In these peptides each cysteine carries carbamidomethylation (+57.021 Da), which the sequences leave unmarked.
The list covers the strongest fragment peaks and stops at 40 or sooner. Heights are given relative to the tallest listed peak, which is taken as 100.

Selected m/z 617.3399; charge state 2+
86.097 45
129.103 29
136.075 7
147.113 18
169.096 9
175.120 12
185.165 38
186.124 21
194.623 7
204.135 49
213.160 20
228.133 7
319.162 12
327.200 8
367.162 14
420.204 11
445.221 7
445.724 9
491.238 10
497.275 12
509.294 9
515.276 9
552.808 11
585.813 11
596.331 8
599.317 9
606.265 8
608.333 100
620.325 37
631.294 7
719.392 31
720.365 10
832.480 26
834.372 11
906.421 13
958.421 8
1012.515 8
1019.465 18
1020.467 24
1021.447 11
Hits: unknown
Neutral mass: 1232.665 Da

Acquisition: Source species: Saccharomyces cerevisiae. Experimental condition: treatment: anti-FLAG pull-down (bait Xrn1-FLAG); extract: SDS-PAGE in-gel tryptic digest. Digestion protease: trypsin. The fragmentation method was HCD, and the measurements were made on Q Exactive.